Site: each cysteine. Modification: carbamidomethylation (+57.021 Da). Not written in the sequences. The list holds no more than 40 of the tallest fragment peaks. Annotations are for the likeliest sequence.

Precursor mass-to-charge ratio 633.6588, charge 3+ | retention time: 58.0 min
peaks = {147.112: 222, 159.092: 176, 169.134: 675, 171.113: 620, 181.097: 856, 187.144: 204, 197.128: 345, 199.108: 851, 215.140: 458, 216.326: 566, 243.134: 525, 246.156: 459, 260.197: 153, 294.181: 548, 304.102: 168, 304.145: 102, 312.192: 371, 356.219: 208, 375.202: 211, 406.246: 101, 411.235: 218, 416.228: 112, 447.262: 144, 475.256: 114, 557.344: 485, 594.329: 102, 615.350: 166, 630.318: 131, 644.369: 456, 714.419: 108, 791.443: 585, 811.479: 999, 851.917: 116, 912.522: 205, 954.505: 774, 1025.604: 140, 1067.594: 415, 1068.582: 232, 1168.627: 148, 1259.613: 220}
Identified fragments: no ion series assigned
Top candidate: unknown
Measured neutral mass: 1897.955 Da

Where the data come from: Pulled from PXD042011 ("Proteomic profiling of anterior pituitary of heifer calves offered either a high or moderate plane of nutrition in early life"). The analysed material came from Bos taurus. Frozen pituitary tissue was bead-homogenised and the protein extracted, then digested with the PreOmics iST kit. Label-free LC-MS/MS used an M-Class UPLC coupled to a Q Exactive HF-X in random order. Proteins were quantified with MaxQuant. Experimental condition: material: anterior pituitary; treatment: high plane of nutrition; time: 21 weeks of age. Digestion protease: trypsin. Acquired with HCD fragmentation.